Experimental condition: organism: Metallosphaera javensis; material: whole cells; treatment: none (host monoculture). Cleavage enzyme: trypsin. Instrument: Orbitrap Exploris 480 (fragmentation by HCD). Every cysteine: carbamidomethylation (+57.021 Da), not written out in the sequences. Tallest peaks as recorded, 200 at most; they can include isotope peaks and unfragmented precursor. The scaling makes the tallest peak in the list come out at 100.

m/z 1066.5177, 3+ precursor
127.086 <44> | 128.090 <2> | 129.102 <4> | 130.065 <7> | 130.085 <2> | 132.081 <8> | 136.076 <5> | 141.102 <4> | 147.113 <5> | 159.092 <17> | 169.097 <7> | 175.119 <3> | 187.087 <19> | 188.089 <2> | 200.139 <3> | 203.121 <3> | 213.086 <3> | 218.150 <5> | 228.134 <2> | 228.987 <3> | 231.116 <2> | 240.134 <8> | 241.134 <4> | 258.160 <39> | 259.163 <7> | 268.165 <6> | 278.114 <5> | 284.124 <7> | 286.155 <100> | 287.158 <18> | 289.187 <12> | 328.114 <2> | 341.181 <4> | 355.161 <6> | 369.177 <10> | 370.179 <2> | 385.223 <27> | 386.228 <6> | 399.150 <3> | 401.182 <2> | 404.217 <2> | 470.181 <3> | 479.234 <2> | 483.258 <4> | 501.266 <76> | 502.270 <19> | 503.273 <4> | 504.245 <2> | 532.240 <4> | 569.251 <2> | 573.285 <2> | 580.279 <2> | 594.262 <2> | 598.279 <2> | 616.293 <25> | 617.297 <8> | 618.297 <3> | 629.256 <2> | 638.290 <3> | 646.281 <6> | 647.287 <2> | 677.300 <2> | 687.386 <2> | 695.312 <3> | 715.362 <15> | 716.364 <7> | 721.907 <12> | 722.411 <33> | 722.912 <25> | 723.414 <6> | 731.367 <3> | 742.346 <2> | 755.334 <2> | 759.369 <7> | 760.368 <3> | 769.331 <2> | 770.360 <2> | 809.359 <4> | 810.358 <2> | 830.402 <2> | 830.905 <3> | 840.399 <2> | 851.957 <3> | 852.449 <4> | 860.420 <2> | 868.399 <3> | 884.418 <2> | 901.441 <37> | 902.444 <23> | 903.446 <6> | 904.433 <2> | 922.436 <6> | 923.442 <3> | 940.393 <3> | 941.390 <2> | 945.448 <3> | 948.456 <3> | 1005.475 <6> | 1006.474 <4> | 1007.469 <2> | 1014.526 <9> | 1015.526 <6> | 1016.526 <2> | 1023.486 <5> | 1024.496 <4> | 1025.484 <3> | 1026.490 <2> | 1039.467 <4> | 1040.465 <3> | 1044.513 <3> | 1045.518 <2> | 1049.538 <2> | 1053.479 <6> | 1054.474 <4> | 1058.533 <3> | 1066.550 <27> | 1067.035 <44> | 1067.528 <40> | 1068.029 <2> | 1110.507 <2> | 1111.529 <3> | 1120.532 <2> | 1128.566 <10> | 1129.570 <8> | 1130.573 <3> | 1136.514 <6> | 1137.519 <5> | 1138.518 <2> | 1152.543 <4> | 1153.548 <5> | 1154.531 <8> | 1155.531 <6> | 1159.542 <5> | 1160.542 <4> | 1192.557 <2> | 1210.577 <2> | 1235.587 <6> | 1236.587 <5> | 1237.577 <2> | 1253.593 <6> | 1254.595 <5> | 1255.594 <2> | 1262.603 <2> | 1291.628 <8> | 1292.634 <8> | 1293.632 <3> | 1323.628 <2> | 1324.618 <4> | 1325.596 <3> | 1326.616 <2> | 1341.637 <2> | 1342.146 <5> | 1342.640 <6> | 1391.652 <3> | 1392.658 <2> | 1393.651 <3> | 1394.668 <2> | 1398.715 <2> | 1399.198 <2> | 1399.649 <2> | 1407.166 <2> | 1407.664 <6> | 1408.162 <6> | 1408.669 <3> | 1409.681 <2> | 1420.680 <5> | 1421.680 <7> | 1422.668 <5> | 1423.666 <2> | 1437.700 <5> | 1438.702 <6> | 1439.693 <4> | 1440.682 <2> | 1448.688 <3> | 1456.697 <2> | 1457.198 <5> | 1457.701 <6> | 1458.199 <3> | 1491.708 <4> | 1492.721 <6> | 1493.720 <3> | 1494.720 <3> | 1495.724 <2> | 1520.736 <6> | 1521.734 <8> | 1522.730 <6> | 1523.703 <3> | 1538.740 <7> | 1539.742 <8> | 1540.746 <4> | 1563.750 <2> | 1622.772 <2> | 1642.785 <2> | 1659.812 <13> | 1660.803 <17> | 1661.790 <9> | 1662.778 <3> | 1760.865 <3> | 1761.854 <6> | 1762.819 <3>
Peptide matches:
- VWVMGGTIN(+0.98)GHGNITPAAEYNIWVDPDAAK, 60%
- VWVMGGTINGHGN(+0.98)ITPAAEYNIWVDPDAAK, 30%
Precursor neutral mass: 3196.531 Da
Peak labels (best match): 147.113 y1, 218.150 y2, 289.187 y3, 404.217 y4, 501.266 y5, 616.293 y6, 715.362 y7, 901.441 y8, 1014.526 y9, 1128.566 y10, 1291.628 y11, 1420.680 y12, 1491.708 y13, 1659.812 y15, 830.402 y15^2, 1760.865 y16, 1341.637 y26^2, 1407.166 y27^2, 1456.697 y28^2, 286.155 b2, 385.223 b3, 573.285 b5, 1153.548 b11, 1210.577 b12, 1324.618 b13, 1437.700 b14, 1538.740 b15, 129.102 y1-H2O, 130.085 y1-NH3, 200.139 y2-H2O, 483.258 y5-H2O, 598.279 y6-H2O, 884.418 y8-NH3, 1642.785 y15-NH3, 1136.514 b11-NH3, 1192.557 b12-H2O, 1520.736 b15-H2O, 945.448 b19-NH3^2, 258.160 a2, 141.102 internal-PA-CO, 169.097 internal-PA, 203.121 internal-VM-CO, 213.086 internal-DP, 228.134 internal-NI, 231.116 internal-VM, 240.134 internal-PAA, 278.114 internal-YN, 284.124 internal-PDA, 328.114 internal-DPD, 341.181 internal-TPAA, 355.161 internal-PDAA, 369.177 internal-PAAE, 399.150 internal-DPDA, 401.182 internal-WVD, 532.240 internal-PAAEY, 646.281 internal-PAAEYN, 136.076 Y immonium, 159.092 W immonium, 259.163 a2 iso1, 287.158 b2 iso1, 370.179 internal-PAAE iso1, 386.228 b3 iso1, 502.270 y5 iso1, 503.273 y5 iso2, 617.297 y6 iso1, 618.297 y6 iso2, 647.287 internal-PAAEYN iso1, 716.364 y7 iso1, 830.905 y15^2 iso1, 902.444 y8 iso1, 903.446 y8 iso2, 1015.526 y9 iso1, 1016.526 y9 iso2, 1129.570 y10 iso1, 1130.573 y10 iso2, 1137.519 b11-NH3 iso1, 1138.518 b11-NH3 iso2, 1292.634 y11 iso1, 1293.632 y11 iso2, 1342.146 y26^2 iso1, 1342.640 y26^2 iso2, 1407.664 y27^2 iso1, 1408.162 y27^2 iso2, 1408.669 y27^2 iso3, 1421.680 y12 iso1, 1438.702 b14 iso1, 1439.693 b14 iso2, 1457.198 y28^2 iso1, 1457.701 y28^2 iso2, 1458.199 y28^2 iso3, 1492.721 y13 iso1, 1493.720 y13 iso2, 1494.720 y13 iso3, 1521.734 b15-H2O iso1, 1522.730 b15-H2O iso2, 1539.742 b15 iso1, 1540.746 b15 iso2, 1660.803 y15 iso1, 1761.854 y16 iso1